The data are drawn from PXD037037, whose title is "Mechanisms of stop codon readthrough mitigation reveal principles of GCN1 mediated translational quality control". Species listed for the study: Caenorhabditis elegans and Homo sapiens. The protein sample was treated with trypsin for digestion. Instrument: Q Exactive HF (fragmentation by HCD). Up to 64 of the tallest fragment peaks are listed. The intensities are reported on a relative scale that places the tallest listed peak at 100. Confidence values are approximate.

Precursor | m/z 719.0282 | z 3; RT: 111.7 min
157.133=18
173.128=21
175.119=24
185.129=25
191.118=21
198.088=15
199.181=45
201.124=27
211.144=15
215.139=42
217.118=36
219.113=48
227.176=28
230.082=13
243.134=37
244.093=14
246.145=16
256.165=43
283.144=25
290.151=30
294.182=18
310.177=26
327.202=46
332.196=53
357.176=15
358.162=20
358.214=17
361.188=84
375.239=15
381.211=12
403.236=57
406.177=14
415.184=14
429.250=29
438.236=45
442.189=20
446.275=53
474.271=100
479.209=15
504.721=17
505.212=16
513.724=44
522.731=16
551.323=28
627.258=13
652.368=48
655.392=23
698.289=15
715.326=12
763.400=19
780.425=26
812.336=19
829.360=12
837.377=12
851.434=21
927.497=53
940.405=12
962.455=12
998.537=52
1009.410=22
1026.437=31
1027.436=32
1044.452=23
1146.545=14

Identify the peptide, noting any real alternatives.
  QNTHYANAGSIAFQTLGAYK (confident, 99%)

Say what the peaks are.
310.177: y_2
332.196: internal IAF
358.162: b_6^2
381.211: y_3
406.177: b_7-H2O^2
415.184: b_7^2
438.236: y_4
442.189: b_8-NH3^2
479.209: b_9^2
513.724: b_10-H2O^2
522.731: b_10^2
551.323: y_5
627.258: b_5-NH3
652.368: y_6
698.289: b_6-NH3
715.326: b_6
763.400: y_7-NH3
780.425: y_7
812.336: b_7-NH3
829.360: b_7
927.497: y_8
940.405: b_9-NH3
998.537: y_9
1026.437: b_10-H2O
1027.436: b_10-NH3
1044.452: b_10

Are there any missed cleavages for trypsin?
There are none.

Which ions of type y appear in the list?
y2, y3, y4, y5, y6, y7, y8 and y9.